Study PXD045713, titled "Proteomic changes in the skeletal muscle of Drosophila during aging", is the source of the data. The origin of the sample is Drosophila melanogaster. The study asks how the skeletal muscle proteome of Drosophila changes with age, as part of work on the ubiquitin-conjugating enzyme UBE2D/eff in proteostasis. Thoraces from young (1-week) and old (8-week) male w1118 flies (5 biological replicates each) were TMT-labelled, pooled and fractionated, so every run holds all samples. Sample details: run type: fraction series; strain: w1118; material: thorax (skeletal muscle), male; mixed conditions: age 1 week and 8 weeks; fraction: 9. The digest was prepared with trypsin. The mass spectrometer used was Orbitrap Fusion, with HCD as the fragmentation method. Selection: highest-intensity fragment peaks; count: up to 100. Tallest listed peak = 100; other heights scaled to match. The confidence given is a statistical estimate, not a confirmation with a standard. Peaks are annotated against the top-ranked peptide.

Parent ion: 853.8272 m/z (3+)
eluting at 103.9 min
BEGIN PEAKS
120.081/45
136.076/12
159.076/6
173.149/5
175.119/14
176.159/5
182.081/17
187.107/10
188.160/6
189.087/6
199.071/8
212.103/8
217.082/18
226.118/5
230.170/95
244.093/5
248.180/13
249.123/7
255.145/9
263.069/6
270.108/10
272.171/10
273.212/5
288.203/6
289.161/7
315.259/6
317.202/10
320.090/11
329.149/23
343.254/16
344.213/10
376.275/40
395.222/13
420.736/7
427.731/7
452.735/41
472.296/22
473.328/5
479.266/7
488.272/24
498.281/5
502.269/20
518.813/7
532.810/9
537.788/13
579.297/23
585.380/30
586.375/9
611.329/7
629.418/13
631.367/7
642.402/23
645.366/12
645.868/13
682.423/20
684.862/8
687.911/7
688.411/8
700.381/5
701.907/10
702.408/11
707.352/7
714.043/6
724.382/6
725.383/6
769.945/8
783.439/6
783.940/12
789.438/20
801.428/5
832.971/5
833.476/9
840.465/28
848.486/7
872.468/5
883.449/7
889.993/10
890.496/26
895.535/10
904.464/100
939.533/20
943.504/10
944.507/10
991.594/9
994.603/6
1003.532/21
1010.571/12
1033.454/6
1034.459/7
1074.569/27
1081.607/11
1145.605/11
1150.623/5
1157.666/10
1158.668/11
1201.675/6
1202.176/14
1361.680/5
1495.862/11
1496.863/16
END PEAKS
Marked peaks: immonium F (120.081), immonium Y (136.076), y1 (175.119), tag ion (230.170), y2-NH3 (255.145), y2 (272.171), b1 (317.202), internal-PQLY (502.269), b5++ (532.810), b3 (579.297), b7++ (645.366), b7++ M+1 (645.868), y6 (682.423), b8++ (701.907), b8++ M+1 (702.408), b4 (707.352), b9++ (783.439), b9++ M+1 (783.940), b10++ (832.971), b10++ M+1 (833.476), b11++ (889.993), y8 (895.535), b12++ (939.533), y9 (994.603), y10 (1157.666), y10 M+1 (1158.668), y13 (1495.862), y13 M+1 (1496.863)
Peptide call: (+229.16)-SFDQK(+229.16)PQLYVNVPTLVPR (confident)
Modified residues: a TMT 6/10/11-plex tag on the N-terminus and a TMT 6/10/11-plex tag on K5
Chemical formula: C113[13C]8H193N27[15N]2O31
Monoisotopic mass: 2558.4626 Da
Cleavages seen: 12 of 17
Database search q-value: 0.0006
Precursor neutral mass: 2558.460 Da
Residues whose order the peaks leave open: F2-D3, P6-Q7, P13-V16